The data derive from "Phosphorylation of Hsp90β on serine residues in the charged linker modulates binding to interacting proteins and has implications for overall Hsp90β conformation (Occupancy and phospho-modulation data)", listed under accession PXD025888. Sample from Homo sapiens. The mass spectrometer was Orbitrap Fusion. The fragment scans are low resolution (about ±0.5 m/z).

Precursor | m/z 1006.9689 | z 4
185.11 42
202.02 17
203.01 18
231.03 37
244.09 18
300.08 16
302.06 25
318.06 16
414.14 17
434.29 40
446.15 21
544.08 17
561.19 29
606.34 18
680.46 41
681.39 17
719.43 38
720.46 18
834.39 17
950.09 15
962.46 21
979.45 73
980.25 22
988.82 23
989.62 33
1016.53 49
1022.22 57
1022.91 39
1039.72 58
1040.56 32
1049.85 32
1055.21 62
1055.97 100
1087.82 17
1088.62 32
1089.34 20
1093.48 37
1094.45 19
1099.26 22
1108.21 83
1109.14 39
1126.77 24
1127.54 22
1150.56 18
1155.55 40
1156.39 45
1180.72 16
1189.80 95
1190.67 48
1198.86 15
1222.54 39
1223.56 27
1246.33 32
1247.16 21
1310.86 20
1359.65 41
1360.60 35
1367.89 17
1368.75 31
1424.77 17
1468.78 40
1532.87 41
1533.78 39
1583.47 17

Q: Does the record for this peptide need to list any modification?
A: Yes. Mods: a heavy SILAC label on K33 and a heavy SILAC label on R35.

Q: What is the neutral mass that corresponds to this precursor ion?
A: 4023.846 Da, the result of (m/z minus 1.00728) times 4.

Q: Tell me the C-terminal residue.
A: R (arginine).

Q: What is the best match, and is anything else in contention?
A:
#1 DDSNESDVVESLDEIYHTGTFAQIHEMQDLGDK(+8)LR(+10): 99%

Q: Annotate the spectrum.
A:
185.11  y1
203.01  a2
231.03  b2
300.08  b3-H2O
318.06  b3
414.14  b4-H2O
434.29  y3
544.08  b5-NH3
561.19  b5
606.34  y5
680.46  y11²⁺
719.43  y6
720.46  y6 13C
834.39  y7
950.09  y24³⁺
962.46  y8
979.45  y25³⁺
988.82  y17²⁺
1022.22  y26³⁺ or b27³⁺
1039.72  y18²⁺
1055.21  y27³⁺
1093.48  y9
1094.45  y9 13C
1099.26  y19-H2O²⁺
1108.21  y19²⁺
1126.77  y29³⁺
1155.55  y30³⁺
1180.72  y20-H2O²⁺
1189.80  y20²⁺
1198.86  y31³⁺
1222.54  y10
1223.56  y10 13C
1246.33  y21²⁺
1310.86  y22²⁺
1359.65  y11
1360.60  y11 13C
1367.89  y23²⁺
1424.77  y24²⁺
1532.87  y26²⁺

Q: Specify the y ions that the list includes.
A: y1, y3, y5, y6, y7, y8, y9, y10, y11, y17, y18, y19, y20, y21, y22, y23, y24, y25, y26, y27, y29, y30 and y31.

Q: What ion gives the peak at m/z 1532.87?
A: The peak at m/z 1532.87 is y26²⁺: the last 26 residues (ESLDEIYHTGTFAQIHEMQDLGDKLR), charge 2+.

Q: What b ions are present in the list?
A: b2, b3 and b5.

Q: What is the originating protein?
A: Lon protease homolog, mitochondrial (LONP1, P36776), residues 171 to 205.